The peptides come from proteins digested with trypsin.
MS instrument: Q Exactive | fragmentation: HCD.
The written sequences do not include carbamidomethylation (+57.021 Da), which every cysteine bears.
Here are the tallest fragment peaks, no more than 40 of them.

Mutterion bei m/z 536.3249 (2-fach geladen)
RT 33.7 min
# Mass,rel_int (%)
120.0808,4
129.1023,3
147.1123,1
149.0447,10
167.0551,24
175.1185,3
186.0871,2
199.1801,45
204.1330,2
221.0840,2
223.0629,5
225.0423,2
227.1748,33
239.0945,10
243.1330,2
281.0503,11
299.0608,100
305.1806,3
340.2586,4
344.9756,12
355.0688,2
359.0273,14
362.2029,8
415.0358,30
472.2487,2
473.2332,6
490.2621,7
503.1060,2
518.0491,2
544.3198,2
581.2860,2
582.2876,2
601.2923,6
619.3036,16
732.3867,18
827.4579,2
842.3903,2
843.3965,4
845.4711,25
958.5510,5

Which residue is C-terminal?
That is lysine (K).

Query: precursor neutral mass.
The calculation (m/z − 1.00728) × 2 returns 1070.635 Da.

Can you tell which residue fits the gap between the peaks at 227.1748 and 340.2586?
Spacing 113.0838 -> leucine or isoleucine (L/I), residue mass 113.0841.

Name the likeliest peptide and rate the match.
ILLIEQGTGK (prob. 0.99)

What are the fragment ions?
y1-H2O = 129.1023 | y1 = 147.1123 | int. QG = 186.0871 | a2 = 199.1801 | y2 = 204.1330 | b2 = 227.1748 | int. IE = 243.1330 | y3 = 305.1806 | b3 = 340.2586 | y4 = 362.2029 | y5-H2O = 472.2487 | y5-NH3 = 473.2332 | y5 = 490.2621 | y6-H2O = 601.2923 | y6 = 619.3036 | y7 = 732.3867 | y8-H2O = 827.4579 | y8 = 845.4711 | y9 = 958.5510

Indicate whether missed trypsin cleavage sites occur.
None were missed.

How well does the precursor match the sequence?
From the calculated m/z, 536.3241, an error of +1.6 ppm follows.